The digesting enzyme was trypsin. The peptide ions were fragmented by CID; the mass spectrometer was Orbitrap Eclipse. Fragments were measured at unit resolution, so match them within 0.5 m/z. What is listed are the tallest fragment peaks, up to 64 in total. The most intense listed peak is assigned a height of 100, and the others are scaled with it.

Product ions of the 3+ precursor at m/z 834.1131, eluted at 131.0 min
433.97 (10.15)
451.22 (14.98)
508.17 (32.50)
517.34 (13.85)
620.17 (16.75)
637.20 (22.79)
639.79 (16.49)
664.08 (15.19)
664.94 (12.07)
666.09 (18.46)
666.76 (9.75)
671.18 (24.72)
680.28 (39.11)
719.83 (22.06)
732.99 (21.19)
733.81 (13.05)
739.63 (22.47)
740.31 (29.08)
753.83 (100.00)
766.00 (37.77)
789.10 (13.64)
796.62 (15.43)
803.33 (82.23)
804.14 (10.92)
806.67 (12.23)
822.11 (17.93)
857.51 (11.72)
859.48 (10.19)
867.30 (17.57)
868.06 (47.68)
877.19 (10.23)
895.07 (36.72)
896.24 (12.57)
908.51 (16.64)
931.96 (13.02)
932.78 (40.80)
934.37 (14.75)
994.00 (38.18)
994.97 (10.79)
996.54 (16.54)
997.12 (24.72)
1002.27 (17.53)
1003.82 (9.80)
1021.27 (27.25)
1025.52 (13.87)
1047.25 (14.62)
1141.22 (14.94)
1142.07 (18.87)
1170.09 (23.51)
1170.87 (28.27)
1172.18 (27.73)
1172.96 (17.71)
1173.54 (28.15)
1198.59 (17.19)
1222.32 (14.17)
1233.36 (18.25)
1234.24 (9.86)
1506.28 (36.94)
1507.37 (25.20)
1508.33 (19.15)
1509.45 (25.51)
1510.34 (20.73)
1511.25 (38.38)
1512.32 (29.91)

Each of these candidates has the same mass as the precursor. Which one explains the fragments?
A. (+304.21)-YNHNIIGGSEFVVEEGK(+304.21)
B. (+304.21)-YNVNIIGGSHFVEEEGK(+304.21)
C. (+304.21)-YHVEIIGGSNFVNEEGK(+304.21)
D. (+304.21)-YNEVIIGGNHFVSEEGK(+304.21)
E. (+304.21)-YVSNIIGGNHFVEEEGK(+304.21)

B fits best.

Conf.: 0.99
Assigned peaks:
451.22 y1 +K(+304.21)
508.17 y2 +G
637.20 y3 +E
766.00 y4 +E
895.07 y5 +E
1141.22 y7 +FV
639.79 y8++ +H
740.31 y11++ +GGS
796.62 y12++ +I
1021.27 b6
1222.32 b9 +GGS
680.28 b10++ +H
753.83 b11++ +F
803.33 b12++ +V
868.06 b13++ +E
932.78 b14++ +E
997.12 b15++ +E
1025.52 b16++ +G
433.97 y1-NH3
620.17 y3-NH3
877.19 y5-H2O
664.08 b3-NH3
671.18 b10-H2O++
896.24 y5 isotope